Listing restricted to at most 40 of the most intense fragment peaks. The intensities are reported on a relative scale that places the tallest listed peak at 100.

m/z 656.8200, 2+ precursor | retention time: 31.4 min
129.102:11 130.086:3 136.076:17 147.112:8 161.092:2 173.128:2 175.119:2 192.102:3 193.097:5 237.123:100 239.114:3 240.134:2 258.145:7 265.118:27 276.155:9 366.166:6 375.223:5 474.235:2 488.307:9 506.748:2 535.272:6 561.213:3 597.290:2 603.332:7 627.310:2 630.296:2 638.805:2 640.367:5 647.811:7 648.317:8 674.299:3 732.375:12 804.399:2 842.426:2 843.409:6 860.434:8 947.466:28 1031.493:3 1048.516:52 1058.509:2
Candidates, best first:
  TYTSQEDLVEK, probability 99%
Intensity explained: 87%; Bonds covered: 9 of 10; Species: Homo sapiens; Measured neutral mass: 1311.625 Da
Assigned peaks: 147.112: y1, 276.155: y2, 375.223: y3, 488.307: y4, 603.332: y5, 732.375: y6, 860.434: y7, 947.466: y8, 474.235: y8++, 1048.516: y9, 265.118: b2, 366.166: b3, 129.102: y1-H2O, 130.086: y1-NH3, 258.145: y2-H2O, 842.426: y7-H2O, 843.409: y7-NH3, 1031.493: y9-NH3, 597.290: y10-H2O++, 237.123: a2, 647.811: parent-H2O++, 136.076: Imm-Y, 648.317: parent-H2O++ 13C

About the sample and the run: Sample source (organism): Homo sapiens. The method of fragmentation was HCD.